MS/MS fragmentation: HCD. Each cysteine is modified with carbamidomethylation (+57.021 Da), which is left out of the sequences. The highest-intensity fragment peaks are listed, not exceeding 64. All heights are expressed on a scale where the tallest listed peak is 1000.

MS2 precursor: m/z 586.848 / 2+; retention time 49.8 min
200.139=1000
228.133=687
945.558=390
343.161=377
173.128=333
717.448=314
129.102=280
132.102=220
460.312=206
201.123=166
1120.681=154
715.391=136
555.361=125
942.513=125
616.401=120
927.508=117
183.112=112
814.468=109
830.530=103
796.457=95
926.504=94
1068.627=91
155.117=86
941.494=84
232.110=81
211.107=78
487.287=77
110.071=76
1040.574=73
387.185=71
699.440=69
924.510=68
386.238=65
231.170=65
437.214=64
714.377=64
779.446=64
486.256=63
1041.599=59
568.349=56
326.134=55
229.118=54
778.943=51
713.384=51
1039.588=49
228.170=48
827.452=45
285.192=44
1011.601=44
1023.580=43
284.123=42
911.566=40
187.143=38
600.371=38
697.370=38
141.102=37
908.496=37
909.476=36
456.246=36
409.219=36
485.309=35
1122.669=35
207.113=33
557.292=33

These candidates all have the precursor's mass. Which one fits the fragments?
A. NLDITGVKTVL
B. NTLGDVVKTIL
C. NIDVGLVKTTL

Selected: A, NLDITGVKTVL. Matching b and y ions: 13 for A, 3 for B and 6 for C.

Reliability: 0.99
Fragment annotation: 200.14 = a2, 228.13 = b2, 945.56 = y9, 343.16 = b3, 173.13 = TV-CO internal, 717.45 = y7, 132.10 = y1, 460.31 = y4, 201.12 = TV internal, 616.40 = y6, 183.11 = TV-H2O internal, 830.53 = y8, 211.11 = b2-NH3, 387.19 = DITG internal, 699.44 = y7-H2O, 924.51 = b9-H2O, 386.24 = TGVK internal, 231.17 = y2, 1041.60 = b10, 326.13 = b3-NH3, 229.12 = LD internal, 713.38 = b7, 228.17 = VK internal, 285.19 = GVK internal, 1023.58 = b10-H2O, 456.25 = b4, 557.29 = b5